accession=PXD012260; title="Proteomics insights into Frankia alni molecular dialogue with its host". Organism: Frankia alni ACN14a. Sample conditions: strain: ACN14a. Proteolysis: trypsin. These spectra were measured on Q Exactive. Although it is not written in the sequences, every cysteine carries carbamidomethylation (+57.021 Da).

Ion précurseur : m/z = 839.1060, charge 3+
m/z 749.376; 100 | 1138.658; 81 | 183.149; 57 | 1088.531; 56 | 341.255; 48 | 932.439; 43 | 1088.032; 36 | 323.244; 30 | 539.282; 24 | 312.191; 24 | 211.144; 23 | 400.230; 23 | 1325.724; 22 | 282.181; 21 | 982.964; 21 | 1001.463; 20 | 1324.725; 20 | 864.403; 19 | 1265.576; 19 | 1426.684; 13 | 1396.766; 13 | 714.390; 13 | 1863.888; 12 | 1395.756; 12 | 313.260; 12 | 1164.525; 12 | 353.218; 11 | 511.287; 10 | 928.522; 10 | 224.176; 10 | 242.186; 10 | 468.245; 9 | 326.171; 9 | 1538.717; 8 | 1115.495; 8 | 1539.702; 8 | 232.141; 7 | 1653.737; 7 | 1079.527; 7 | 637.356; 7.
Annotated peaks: 232.141 [y2] | 749.376 [y6] | 864.403 [y7] | 1001.463 [y8] | 1164.525 [y9] | 1265.576 [y10] | 1538.717 [y13] | 1653.737 [y14] | 932.439 [y16(2+)] | 982.964 [y17(2+)] | 1088.032 [y19(2+)] | 242.186 [b2] | 341.255 [b3] | 1079.527 [y19-NH3(2+)] | 224.176 [b2-H2O] | 323.244 [b3-H2O] | 211.144 [b4-NH3(2+)] | 313.260 [a3] | 312.191 [int PIT] | 326.171 [int PID] | 637.356 [int PITPID] | 1088.531 [y19(2+) isotope]
Best hit: KLVPITPIDSSVTYHDPCFLGR
Match probability: 99%
Other candidates: none found
Elemental formula: C114H179N29O33S
Calculated monoisotopic mass: 2514.2941 Da
Explained intensity: 59%
Protein's organism: Frankia alni
Measured neutral mass: 2514.296 Da
Residues whose order the peaks leave open: K1-L2, P4-I5, P7-I8, S10-V12, P17-L20, G21-R22